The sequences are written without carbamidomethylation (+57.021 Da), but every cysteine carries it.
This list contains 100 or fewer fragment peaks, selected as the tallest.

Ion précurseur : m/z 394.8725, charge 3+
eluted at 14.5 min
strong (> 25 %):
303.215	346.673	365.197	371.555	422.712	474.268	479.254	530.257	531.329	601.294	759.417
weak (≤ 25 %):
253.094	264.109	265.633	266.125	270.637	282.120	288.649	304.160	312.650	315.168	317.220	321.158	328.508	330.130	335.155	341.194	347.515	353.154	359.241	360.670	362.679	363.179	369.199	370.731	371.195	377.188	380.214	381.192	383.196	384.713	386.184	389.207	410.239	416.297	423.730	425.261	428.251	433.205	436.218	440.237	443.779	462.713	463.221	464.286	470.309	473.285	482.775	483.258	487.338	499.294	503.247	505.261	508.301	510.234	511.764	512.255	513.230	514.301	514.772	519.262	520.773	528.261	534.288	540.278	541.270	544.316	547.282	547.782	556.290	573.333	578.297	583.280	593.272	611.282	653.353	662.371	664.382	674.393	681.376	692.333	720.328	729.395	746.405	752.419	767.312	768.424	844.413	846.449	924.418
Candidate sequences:
1) AAGHSPMDLKR, 0.99
Mods: none
Elemental formula: C49H83N17O15S
Error: -1.6 ppm
Bonds covered: 9 of 10
Source protein: Chaperonin GroEL 1 (groEL1, Q1D3Y5)
Organism: Myxococcus xanthus
Measured neutral mass: 1181.596 Da
Specificity: one end was not made by the enzyme
Fragment assignments: 303.22 y_2, 416.30 y_3, 531.33 y_4, 662.37 y_5, 759.42 y_6, 380.21 y_6^2, 846.45 y_7, 423.73 y_7^2, 328.51 y_8^3, 520.77 y_9^2, 347.52 y_9^3, 556.29 y_10^2, 371.20 y_10^3, 767.31 b_8, 514.30 y_4-17, 483.26 y_8-18^2, 511.76 y_9-18^2, 512.26 y_9-17^2, 547.28 y_10-18^2, 547.78 y_10-17^2

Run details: Origin (species): Myxococcus xanthus DK 1622. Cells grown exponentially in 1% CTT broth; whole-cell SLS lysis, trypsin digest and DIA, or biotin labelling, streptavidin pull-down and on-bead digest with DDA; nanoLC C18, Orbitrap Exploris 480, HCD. Recorded for this sample: strain: DK1622 background; material: cells. Digestion: trypsin. Measured on Orbitrap Exploris 480 (HCD).